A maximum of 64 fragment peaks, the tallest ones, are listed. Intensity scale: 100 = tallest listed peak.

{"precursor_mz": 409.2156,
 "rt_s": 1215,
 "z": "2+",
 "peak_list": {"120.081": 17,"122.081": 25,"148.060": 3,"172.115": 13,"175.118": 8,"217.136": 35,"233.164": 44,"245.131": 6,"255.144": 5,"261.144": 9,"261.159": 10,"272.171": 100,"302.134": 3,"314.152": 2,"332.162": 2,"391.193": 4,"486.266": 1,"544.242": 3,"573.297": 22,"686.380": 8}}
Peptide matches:
1) MLSVDPR, almost certain, 99%
Mods: none | Precursor mass error: +0.3 ppm | Matched intensity: 60% | Backbone bonds with an ion: 5 of 6 | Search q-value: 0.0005
Peaks accounted for:
- 175.118: y1
- 217.136: a2
- 245.131: b2
- 255.144: y2-NH3
- 272.171: y2
- 302.134: int(SVD)
- 314.152: b3-H2O
- 332.162: b3
- 486.266: y4
- 573.297: y5
- 686.380: y6

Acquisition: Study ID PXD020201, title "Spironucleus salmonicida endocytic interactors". Species: Spironucleus salmonicida. Conditions of this sample: extract: native anti-HA co-immunoprecipitation eluate. Peptides were produced with trypsin as the protease. Spectrometer: Orbitrap Fusion Lumos.